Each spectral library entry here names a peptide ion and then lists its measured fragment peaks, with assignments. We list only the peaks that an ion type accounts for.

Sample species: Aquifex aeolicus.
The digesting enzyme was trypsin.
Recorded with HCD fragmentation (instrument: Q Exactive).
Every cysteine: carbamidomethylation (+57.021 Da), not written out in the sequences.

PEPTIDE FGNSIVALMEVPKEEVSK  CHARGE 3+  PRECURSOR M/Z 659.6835
mass = 177.102, intensity = 164, assignment = a2 / mass = 205.097, intensity = 291, assignment = b2 / mass = 234.145, intensity = 158, assignment = y2 / mass = 284.196, intensity = 209, assignment = IVA internal / mass = 315.166, intensity = 84, assignment = NSI internal / mass = 319.139, intensity = 179, assignment = b3 / mass = 388.161, intensity = 159, assignment = b4-H2O / mass = 406.171, intensity = 130, assignment = b4 /
mass = 408.726, intensity = 110, assignment = y7++ / mass = 445.209, intensity = 109, assignment = ALME internal / mass = 583.308, intensity = 188, assignment = PKEEV internal / mass = 588.303, intensity = 160, assignment = y10++ / mass = 644.844, intensity = 187, assignment = y11++ / mass = 670.341, intensity = 124, assignment = PKEEVS internal / mass = 680.361, intensity = 219, assignment = y12++ / mass = 729.897, intensity = 370, assignment = y13++ /
mass = 786.435, intensity = 83, assignment = y14++ / mass = 816.448, intensity = 999, assignment = y7 / mass = 915.507, intensity = 356, assignment = y8 / mass = 1044.552, intensity = 325, assignment = y9 / mass = 1175.598, intensity = 412, assignment = y10 / mass = 1288.680, intensity = 189, assignment = y11 / mass = 1359.718, intensity = 205, assignment = y12 / mass = 1458.790, intensity = 98, assignment = y13
Assignment confidence: 99%

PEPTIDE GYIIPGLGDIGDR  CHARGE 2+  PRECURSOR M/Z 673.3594
mass = 155.081, intensity = 29, assignment = PG internal / mass = 175.119, intensity = 61, assignment = y1 / mass = 193.097, intensity = 81, assignment = a2 / mass = 221.092, intensity = 229, assignment = b2 / mass = 268.165, intensity = 18, assignment = IPG internal / mass = 306.181, intensity = 15, assignment = a3 / mass = 334.176, intensity = 390, assignment = b3 / mass = 347.167, intensity = 14, assignment = y3 /
mass = 419.266, intensity = 10, assignment = a4 / mass = 440.213, intensity = 19, assignment = PGLGD internal / mass = 447.261, intensity = 15, assignment = b4 / mass = 450.232, intensity = 188, assignment = y9++ / mass = 460.251, intensity = 103, assignment = y4 / mass = 506.776, intensity = 21, assignment = y10++ / mass = 632.300, intensity = 60, assignment = y6 / mass = 745.384, intensity = 27, assignment = y7 /
mass = 802.404, intensity = 88, assignment = y8 / mass = 881.445, intensity = 20, assignment = y9-H2O / mass = 882.429, intensity = 22, assignment = y9-NH3 / mass = 899.457, intensity = 999, assignment = y9 / mass = 1012.540, intensity = 78, assignment = y10 / mass = 1125.625, intensity = 12, assignment = y11
Assignment confidence: 99%

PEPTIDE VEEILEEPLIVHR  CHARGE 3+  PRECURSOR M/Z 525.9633
mass = 175.119, intensity = 504, assignment = y1 / mass = 201.123, intensity = 814, assignment = a2 / mass = 229.118, intensity = 671, assignment = b2 / mass = 340.185, intensity = 183, assignment = EPL internal / mass = 358.161, intensity = 210, assignment = b3 / mass = 367.737, intensity = 240, assignment = y6++ / mass = 372.178, intensity = 281, assignment = EEI internal / mass = 411.245, intensity = 372, assignment = y3 /
mass = 485.256, intensity = 157, assignment = EEIL internal / mass = 524.331, intensity = 390, assignment = y4 / mass = 734.466, intensity = 999, assignment = y6 / mass = 863.505, intensity = 245, assignment = y7 / mass = 992.552, intensity = 219, assignment = y8 / mass = 1105.631, intensity = 164, assignment = y9
Assignment confidence: 99%

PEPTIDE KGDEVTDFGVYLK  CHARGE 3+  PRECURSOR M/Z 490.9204
mass = 199.072, intensity = 67, assignment = TD-H2O internal / mass = 201.123, intensity = 58, assignment = VT internal / mass = 217.082, intensity = 173, assignment = TD internal / mass = 242.186, intensity = 64, assignment = y2-H2O / mass = 260.197, intensity = 336, assignment = y2 / mass = 263.139, intensity = 83, assignment = VY internal / mass = 301.150, intensity = 111, assignment = b3 / mass = 302.099, intensity = 67, assignment = GDE internal /
mass = 304.166, intensity = 71, assignment = FGV internal / mass = 306.653, intensity = 173, assignment = b6-H2O++ / mass = 320.124, intensity = 60, assignment = DFG internal / mass = 320.159, intensity = 304, assignment = GVY internal / mass = 363.713, intensity = 69, assignment = y6++ / mass = 412.180, intensity = 194, assignment = b4-H2O / mass = 419.194, intensity = 64, assignment = DFGV internal / mass = 423.260, intensity = 514, assignment = y3 /
mass = 430.193, intensity = 519, assignment = b4 / mass = 501.266, intensity = 259, assignment = a5 / mass = 511.251, intensity = 119, assignment = b5-H2O / mass = 522.329, intensity = 183, assignment = y4 / mass = 529.260, intensity = 663, assignment = b5 / mass = 579.350, intensity = 999, assignment = y5 / mass = 612.297, intensity = 127, assignment = b6-H2O / mass = 630.312, intensity = 104, assignment = b6 /
mass = 726.419, intensity = 472, assignment = y6 / mass = 745.335, intensity = 791, assignment = b7 / mass = 823.433, intensity = 57, assignment = y7-H2O / mass = 841.445, intensity = 320, assignment = y7 / mass = 931.411, intensity = 59, assignment = b9-H2O / mass = 942.495, intensity = 87, assignment = y8 / mass = 949.424, intensity = 73, assignment = b9
Assignment confidence: 99%